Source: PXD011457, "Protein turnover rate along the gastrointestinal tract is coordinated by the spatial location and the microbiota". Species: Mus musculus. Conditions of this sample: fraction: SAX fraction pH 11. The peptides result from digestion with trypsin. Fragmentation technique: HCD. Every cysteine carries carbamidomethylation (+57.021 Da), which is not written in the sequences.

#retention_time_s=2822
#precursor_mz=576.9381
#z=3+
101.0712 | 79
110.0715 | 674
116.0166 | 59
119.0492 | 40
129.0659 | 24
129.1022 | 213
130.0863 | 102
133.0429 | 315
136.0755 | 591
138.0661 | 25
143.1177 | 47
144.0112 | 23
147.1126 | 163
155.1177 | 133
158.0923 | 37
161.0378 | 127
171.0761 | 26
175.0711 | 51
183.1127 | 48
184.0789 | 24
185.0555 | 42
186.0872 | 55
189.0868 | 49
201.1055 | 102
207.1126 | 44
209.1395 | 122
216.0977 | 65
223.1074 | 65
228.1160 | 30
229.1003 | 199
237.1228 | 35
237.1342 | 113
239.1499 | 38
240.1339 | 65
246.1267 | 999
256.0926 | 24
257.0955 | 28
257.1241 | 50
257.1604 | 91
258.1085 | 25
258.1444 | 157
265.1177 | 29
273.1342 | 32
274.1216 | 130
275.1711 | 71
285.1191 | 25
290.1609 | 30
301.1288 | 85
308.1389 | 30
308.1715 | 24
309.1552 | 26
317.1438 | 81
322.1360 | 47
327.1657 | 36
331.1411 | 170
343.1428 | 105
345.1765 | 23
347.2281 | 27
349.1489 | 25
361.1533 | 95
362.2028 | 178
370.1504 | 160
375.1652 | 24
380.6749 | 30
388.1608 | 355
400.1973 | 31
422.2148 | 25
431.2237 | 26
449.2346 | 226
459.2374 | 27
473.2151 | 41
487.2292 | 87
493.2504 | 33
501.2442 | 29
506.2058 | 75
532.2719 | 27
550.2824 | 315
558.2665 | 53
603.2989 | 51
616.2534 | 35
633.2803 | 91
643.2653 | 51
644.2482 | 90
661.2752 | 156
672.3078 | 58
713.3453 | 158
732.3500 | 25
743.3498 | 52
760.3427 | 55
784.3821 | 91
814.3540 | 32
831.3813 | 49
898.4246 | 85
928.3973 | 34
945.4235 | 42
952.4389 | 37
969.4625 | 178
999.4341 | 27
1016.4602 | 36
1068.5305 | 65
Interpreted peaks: 101.0712 = imm Q, 110.0715 = imm H, 129.1022 = y(1)-H2O, 130.0863 = y(1)-NH3, 133.0429 = a(1), 136.0755 = imm Y, 147.1126 = y(1), 158.0923 = internal AN-CO, 171.0761 = internal TS-H2O, 175.0711 = internal SS, 186.0872 = internal AN, 189.0868 = internal TS, 209.1395 = internal HV-CO, 216.0977 = internal SQ, 237.1228 = internal YT-CO, 237.1342 = internal HV, 246.1267 = a(2), 257.1241 = internal ANA, 257.1604 = y(2)-H2O, 258.1444 = y(2)-NH3, 265.1177 = internal YT, 273.1342 = internal YH-CO, 274.1216 = b(2), 275.1711 = y(2), 301.1288 = internal YH, 308.1715 = internal HVA, 322.1360 = b(5)-H2O^2, 331.1411 = b(5)^2, 343.1428 = b(3)-H2O, 345.1765 = y(3)-NH3, 349.1489 = internal NAY, 361.1533 = b(3), 362.2028 = y(3), 370.1504 = internal SYH-H2O, 380.6749 = b(6)^2, 388.1608 = internal SYH, 400.1973 = internal YHV, 422.2148 = internal HVAN, 431.2237 = y(4)-H2O, 449.2346 = y(4), 473.2151 = b(8)^2, 487.2292 = internal SYHV, 501.2442 = internal LSYH, 506.2058 = b(4)-H2O, 532.2719 = y(5)-H2O, 550.2824 = y(5), 603.2989 = y(11)^2, 633.2803 = a(5), 643.2653 = b(5)-H2O, 661.2752 = b(5), 713.3453 = y(6), 732.3500 = a(6), 760.3427 = b(6), 784.3821 = y(7), 831.3813 = b(7), 898.4246 = y(8), 928.3973 = b(8)-NH3, 945.4235 = b(8), 952.4389 = y(9)-NH3, 969.4625 = y(9), 999.4341 = b(9)-NH3, 1016.4602 = b(9), 1068.5305 = y(10)
Putative IDs:
- CLSYHVANAYTSSQK (confidence 99%)
Molecular formula: C74H113N21O25S
Calculated monoisotopic mass: 1727.7937 Da
Share of listed intensity explained: 80%
Backbone bonds with an ion: 13 of 14
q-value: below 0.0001
From protein: Torsin-1A-interacting protein 2 (Tor1aip2, Q8BYU6)
Protein's organism: Mus musculus
Measured neutral mass: 1727.792 Da
Residues the ladder does not order: C1-L2